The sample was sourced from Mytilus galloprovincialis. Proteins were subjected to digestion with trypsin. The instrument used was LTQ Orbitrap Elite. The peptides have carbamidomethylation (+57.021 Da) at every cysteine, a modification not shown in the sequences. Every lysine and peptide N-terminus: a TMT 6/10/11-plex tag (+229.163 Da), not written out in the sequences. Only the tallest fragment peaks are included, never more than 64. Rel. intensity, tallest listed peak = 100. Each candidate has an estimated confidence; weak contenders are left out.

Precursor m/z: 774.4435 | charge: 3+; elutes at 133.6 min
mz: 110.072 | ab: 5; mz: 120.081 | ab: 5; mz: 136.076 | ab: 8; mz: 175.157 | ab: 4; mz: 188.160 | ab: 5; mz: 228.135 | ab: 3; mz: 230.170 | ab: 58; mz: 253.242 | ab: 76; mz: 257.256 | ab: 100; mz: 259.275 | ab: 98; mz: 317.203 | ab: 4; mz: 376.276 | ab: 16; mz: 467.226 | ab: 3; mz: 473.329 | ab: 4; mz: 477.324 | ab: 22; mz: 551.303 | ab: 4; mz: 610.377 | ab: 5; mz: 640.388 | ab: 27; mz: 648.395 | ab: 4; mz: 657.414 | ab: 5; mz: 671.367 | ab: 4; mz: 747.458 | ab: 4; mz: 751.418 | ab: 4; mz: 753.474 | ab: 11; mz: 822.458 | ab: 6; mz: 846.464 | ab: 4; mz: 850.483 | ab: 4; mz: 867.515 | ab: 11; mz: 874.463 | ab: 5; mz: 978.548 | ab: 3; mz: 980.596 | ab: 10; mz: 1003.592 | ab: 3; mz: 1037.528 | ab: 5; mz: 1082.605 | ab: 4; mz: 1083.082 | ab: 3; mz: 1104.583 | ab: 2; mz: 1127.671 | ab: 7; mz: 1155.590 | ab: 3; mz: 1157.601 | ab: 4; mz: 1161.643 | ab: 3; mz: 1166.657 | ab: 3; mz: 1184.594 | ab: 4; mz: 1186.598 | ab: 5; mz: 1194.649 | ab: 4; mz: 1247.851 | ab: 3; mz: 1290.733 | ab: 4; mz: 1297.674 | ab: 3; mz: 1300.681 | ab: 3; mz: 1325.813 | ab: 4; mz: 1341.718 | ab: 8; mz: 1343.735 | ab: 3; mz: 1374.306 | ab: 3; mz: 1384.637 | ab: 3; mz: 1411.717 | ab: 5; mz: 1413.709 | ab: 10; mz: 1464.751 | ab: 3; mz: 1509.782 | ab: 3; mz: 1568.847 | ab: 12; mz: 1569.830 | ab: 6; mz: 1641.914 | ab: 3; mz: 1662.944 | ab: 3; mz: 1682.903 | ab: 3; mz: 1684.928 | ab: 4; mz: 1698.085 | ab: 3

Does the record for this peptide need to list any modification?
No modifications to list.

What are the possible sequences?
SNNKEYFLNIYTK
Chance of being right: 0.99
Alternative assignments: none found

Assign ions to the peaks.
imm(F) 120.081, imm(Y) 136.076, cleaved tag 230.170, b1 317.203, y1 376.276, y2 477.324, y3 640.388, b7(2+) 671.367, y4 753.474, y5-17 850.483, y5 867.515, y6 980.596, y7 1127.671, a6 1166.657, b6 1194.649, y8 1290.733, b7 1341.718, b9 1568.847

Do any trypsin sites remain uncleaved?
The missed-cleavage count is 1, with no cut after K4.

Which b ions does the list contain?
b1, b6, b7 and b9.

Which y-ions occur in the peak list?
y1, y2, y3, y4, y5, y6, y7 and y8.